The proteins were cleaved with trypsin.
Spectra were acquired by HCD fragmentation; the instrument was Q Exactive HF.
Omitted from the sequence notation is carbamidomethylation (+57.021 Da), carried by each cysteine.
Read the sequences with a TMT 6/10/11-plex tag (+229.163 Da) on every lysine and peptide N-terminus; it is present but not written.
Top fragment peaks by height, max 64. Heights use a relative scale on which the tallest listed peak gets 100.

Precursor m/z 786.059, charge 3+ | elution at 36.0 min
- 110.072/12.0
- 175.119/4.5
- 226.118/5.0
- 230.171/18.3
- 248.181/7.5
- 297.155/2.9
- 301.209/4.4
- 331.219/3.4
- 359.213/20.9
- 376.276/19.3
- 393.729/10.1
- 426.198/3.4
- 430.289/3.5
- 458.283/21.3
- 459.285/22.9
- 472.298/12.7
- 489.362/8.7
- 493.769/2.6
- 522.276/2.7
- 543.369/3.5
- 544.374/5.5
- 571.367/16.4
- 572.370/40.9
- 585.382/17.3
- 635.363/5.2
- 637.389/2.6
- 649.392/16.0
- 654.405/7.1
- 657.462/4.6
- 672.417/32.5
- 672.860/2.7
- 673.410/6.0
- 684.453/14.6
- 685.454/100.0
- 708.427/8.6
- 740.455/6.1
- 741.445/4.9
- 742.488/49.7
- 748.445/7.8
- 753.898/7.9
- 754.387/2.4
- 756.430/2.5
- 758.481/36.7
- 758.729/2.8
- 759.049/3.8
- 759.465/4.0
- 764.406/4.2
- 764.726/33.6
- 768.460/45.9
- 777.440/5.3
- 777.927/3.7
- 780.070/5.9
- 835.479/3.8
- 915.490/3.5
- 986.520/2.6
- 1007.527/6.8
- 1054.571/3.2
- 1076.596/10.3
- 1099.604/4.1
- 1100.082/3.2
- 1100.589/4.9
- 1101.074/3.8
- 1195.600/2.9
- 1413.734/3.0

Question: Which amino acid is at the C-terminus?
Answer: K, that is, lysine.

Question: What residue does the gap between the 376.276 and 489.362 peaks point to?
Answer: The residue mass of leucine or isoleucine (L/I) is 113.084, which matches the gap of 113.086.

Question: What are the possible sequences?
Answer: EYLLSGDM(+15.99)SEAEHCLK (prob. 0.99)

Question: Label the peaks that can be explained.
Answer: 764.726: p-CH4SO+++; 359.213: b(1); 376.276: y(1); 230.171: whole tag; 649.392: y(3); 110.072: imm(H); 393.729: y(4)++; 489.362: y(2); 748.445: b(4); 1007.527: b(7); 635.363: b(3); 835.479: b(5); 915.490: y(5); 331.219: a(1); 522.276: b(2); 986.520: y(6); 493.769: y(6)++